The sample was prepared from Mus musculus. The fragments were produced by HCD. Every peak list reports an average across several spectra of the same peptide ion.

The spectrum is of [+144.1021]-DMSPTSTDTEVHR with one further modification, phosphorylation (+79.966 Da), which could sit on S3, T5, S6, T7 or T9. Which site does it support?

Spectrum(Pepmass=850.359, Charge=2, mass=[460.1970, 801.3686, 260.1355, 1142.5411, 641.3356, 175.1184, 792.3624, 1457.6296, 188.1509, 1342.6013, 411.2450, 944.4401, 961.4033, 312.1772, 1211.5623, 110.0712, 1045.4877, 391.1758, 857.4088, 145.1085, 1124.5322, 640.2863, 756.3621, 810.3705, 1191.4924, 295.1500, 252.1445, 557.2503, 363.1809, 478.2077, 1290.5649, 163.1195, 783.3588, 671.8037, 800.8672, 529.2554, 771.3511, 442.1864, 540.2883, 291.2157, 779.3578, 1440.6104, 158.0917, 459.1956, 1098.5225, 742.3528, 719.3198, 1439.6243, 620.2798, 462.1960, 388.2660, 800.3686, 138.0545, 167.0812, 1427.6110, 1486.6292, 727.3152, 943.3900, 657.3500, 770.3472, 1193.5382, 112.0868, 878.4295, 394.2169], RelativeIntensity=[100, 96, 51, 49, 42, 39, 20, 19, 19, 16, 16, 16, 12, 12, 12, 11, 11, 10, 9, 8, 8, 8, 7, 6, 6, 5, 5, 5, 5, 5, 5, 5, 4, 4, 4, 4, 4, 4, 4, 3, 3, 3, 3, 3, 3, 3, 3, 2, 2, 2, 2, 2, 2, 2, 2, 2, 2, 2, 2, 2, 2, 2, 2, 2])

Modification at S3 explains y9 at 1045.4877 and y10 at 1142.5411; modification at T5 does not. Evidence: y8 at 944.4401, y9 at 1045.4877 and y10 at 1142.5411. Fits S3. Does not fit S6. Ion(s) y8 at 944.4401, y9 at 1045.4877 and y10 at 1142.5411: match for S3, no match for T7. It sits on S3: [+144.1021]-DMS[+79.9663]PTSTDTEVHR.

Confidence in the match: 99%
Explained peaks:
imm(H): 110.0712
imm(R-NH3): 112.0868
cleaved tag: 145.1085
y1-NH3: 158.0917
y1: 175.1184
b1: 260.1355
y2-NH3: 295.1500
y2: 312.1772
a2: 363.1809
b2: 391.1758
y3-NH3: 394.2169
y3: 411.2450
b3-H3PO4: 460.1970
y4: 540.2883
b4-H3PO4: 557.2503
y5: 641.3356
y12-H3PO4²⁺: 671.8037
y6: 756.3621
precursor-H3PO4²⁺: 801.3686
y7: 857.4088
y8: 944.4401
b8-H3PO4: 961.4033
y9: 1045.4877
y10-H2O: 1124.5322
y10: 1142.5411
b10-H3PO4: 1191.4924
y11-H3PO4: 1211.5623
b11-H3PO4: 1290.5649
y12-H3PO4: 1342.6013
b12-H3PO4: 1427.6110